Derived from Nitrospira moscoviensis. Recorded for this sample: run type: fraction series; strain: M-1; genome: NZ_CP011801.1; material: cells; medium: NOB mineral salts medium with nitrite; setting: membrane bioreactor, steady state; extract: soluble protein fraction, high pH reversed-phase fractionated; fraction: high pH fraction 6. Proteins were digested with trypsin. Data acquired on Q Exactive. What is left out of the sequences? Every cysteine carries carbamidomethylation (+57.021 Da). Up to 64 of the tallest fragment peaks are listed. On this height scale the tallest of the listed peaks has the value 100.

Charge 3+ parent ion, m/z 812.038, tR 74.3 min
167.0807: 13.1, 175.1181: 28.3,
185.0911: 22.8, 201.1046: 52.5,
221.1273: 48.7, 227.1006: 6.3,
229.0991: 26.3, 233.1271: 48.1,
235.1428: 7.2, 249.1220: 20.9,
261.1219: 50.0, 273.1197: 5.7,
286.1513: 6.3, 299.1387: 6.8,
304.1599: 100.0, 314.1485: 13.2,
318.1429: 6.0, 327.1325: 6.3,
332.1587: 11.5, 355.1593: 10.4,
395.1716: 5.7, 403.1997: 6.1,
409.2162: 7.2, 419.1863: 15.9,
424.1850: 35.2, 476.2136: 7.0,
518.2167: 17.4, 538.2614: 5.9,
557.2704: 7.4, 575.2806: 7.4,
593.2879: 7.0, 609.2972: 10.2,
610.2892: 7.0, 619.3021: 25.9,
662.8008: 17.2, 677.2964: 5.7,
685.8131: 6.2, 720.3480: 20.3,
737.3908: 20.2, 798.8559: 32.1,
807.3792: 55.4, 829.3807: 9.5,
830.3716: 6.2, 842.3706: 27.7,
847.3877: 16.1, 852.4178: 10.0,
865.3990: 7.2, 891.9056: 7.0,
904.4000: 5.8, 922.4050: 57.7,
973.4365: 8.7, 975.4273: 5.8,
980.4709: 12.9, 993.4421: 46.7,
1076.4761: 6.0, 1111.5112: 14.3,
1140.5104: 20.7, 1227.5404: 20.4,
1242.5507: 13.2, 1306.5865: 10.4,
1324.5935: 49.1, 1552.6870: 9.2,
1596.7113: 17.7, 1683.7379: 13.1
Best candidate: PMPYYVSPEQMMQDKAEYAR
Estimated probability: 0.90
Modifications: none; Bond coverage: 15 of 19; Source protein: Proteasome subunit alpha (prcA, A0A0K2GH61); Species: Nitrospira moscoviensis; Cleavage: one end was not made by the enzyme; Order not shown by the fragments: P1-M2, P3-Y4, P8-E9, Y18-A19
Peak assignments: y1 = 175.1181 | a2 = 201.1046 | b2 = 229.0991 | y4-NH3^2 = 261.1219 | int(PEQ) = 355.1593 | y3 = 409.2162 | int(PYY) = 424.1850 | y4 = 538.2614 | y5 = 609.2972 | y11-NH3^2 = 677.2964 | y11^2 = 685.8131 | y6 = 737.3908 | y13^2 = 798.8559 | y14^2 = 842.3706 | y7 = 852.4178 | y15^2 = 891.9056 | b15-H2O^2 = 904.4000 | y16^2 = 973.4365 | y8 = 980.4709 | y9 = 1111.5112 | y10 = 1242.5507 | y13 = 1596.7113 | y14 = 1683.7379
Probably co-isolated: TFSTGVNGTPM(ox)PSFADSTTVDER/3 at m/z 811.70, with b2 = 249.1220 | y2 = 304.1599 | y3 = 419.1863 | b6 = 593.2879 | y5 = 619.3021 | y6 = 720.3480 | y7 = 807.3792 | b9 = 865.3990 | y8 = 922.4050 | y9 = 993.4421 | y10 = 1140.5104 | y11 = 1227.5404 | y12 = 1324.5935